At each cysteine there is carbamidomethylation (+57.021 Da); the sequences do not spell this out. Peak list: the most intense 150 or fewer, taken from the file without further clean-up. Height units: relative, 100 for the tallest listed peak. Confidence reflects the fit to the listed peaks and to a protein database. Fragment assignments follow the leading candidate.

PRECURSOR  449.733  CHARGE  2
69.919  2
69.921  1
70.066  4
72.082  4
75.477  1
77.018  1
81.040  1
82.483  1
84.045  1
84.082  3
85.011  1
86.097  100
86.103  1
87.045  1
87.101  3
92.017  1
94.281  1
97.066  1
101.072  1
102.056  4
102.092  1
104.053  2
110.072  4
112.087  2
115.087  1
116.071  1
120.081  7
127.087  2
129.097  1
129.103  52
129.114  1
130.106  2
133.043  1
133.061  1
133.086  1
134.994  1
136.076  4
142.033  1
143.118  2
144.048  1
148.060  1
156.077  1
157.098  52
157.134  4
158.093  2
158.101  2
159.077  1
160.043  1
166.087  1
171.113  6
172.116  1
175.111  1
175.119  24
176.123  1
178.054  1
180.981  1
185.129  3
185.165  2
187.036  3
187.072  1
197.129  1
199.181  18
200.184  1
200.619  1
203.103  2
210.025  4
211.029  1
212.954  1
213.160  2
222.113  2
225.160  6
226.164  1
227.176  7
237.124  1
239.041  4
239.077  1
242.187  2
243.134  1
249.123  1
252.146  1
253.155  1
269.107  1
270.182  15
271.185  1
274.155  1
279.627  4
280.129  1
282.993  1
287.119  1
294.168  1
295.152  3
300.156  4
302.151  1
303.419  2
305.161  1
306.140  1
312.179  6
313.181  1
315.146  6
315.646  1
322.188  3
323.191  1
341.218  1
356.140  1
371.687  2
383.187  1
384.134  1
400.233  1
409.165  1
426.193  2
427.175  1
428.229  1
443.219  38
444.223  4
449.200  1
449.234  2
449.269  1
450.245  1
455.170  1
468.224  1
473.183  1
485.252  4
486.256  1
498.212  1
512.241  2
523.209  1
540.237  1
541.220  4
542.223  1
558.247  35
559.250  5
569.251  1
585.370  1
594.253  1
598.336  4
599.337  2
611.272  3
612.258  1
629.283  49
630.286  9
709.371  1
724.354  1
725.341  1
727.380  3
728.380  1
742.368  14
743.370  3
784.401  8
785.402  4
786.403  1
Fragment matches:
m/z 175.119: y(1)
m/z 312.179: y(2)
m/z 443.219: y(3)
m/z 558.247: y(4)
m/z 279.627: y(4)²⁺
m/z 629.283: y(5)
m/z 315.146: y(5)²⁺
m/z 742.368: y(6)
m/z 371.687: y(6)²⁺
m/z 157.098: b(1)
m/z 270.182: b(2)
m/z 341.218: b(3)
m/z 158.093: y(1)-NH3
m/z 294.168: y(2)-H2O
m/z 295.152: y(2)-NH3
m/z 426.193: y(3)-NH3
m/z 540.237: y(4)-H2O
m/z 541.220: y(4)-NH3
m/z 611.272: y(5)-H2O
m/z 612.258: y(5)-NH3
m/z 306.140: y(5)-H2O²⁺
m/z 725.341: y(6)-NH3
m/z 129.103: a(1)
m/z 242.187: a(2)
m/z 157.134: int LA-CO
m/z 159.077: int AD-CO
m/z 185.129: int LA
m/z 187.072: int AD
m/z 269.107: int MH
m/z 300.156: int LAD
m/z 384.134: int DMH
m/z 455.170: int ADMH
m/z 86.097: L/I immonium
m/z 104.053: M immonium
m/z 110.072: H immonium
m/z 112.087: R-NH3 immonium
m/z 129.114: R immonium
m/z 87.101: L/I immonium+i
m/z 130.106: a(1)+i
m/z 158.101: b(1)+i
m/z 176.123: y(1)+i
m/z 271.185: b(2)+i
m/z 280.129: y(4)²⁺+i
m/z 313.181: y(2)+i
m/z 315.646: y(5)²⁺+i
m/z 444.223: y(3)+i
m/z 542.223: y(4)-NH3+i
m/z 559.250: y(4)+i
m/z 630.286: y(5)+i
m/z 743.370: y(6)+i
Top candidate: (+43.01)-LLADMHR [0.85]
PTMs: carbamylation on the N-terminus | Elemental formula: C37H63N13O11S | Calculated mass: 897.4491 Da | Bond coverage: 6 of 6 | Protein: Peroxiredoxin (NITINOP_0519, A0A0S4KMA8) | Protein positions: 96-102 | Residues whose order the peaks leave open: none

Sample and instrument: The sample is from Candidatus Nitrospira inopinata. The proteins underwent trypsin digestion. Fragmentation: HCD; instrument: Q Exactive HF.